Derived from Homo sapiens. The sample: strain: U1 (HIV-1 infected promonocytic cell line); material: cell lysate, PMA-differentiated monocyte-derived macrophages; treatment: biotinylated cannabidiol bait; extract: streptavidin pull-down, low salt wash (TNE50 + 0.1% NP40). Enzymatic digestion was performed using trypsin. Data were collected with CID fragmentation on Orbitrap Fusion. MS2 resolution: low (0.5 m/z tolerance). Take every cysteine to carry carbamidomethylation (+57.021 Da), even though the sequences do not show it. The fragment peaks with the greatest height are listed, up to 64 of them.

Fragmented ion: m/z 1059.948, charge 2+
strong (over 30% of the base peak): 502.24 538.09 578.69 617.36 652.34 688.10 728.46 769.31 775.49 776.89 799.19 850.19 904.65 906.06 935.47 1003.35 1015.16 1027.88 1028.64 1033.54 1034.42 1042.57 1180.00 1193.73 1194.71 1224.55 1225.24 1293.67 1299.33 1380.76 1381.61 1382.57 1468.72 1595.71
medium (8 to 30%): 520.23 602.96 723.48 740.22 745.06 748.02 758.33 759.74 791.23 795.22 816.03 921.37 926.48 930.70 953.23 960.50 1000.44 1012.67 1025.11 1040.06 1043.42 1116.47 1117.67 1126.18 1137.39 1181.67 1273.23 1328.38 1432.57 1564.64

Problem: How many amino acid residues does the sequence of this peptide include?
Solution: A total of 19 residues.

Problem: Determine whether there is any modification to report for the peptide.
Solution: Yes (oxidation on M10).

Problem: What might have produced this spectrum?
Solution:
1) YSSADQSSLM[Oxidation]EESADQAQR: 99%

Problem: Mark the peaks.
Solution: 1033.54 is y9+ | 1381.61 is y12+ M+1 | 1380.76 is y12+ | 775.49 is y7+ | 1034.42 is y9+ M+1 | 502.24 is y4+ | 1293.67 is y11+ | 617.36 is y5+ | 1595.71 is y14+ | 904.65 is y8+ | 652.34 is b6+ | 921.37 is b9-H2O+ | 758.33 is y7-NH3+

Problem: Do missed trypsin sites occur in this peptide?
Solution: No, none.